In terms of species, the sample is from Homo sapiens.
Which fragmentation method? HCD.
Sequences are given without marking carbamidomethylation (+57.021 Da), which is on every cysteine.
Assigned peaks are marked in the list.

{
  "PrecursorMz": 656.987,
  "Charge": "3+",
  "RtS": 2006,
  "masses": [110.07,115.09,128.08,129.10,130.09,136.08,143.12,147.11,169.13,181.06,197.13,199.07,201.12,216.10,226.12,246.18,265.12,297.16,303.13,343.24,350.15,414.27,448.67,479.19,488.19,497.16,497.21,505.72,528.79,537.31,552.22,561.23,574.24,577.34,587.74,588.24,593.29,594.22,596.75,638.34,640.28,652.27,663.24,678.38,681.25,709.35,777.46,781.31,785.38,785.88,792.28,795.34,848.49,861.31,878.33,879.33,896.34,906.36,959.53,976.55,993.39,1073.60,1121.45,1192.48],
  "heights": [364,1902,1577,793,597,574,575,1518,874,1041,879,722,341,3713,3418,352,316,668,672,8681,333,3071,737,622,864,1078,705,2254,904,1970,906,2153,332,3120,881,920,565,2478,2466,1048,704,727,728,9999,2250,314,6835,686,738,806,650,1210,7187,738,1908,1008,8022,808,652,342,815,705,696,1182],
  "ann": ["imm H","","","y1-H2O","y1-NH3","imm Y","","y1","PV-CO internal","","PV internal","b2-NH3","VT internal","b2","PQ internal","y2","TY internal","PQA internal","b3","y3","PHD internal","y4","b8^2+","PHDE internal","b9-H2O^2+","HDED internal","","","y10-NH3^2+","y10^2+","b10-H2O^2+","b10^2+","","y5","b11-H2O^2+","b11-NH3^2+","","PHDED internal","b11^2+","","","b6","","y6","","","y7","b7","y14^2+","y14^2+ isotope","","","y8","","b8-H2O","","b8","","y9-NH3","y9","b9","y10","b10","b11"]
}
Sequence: SQSPHDEDPQAVTYAPVK, 99%
Matched intensity: 83%
From protein: Leukocyte immunoglobulin-like receptor subfamily B member 3 (LILRB3, O75022)
Residues: 530-547
Observed mass: 1967.939 Da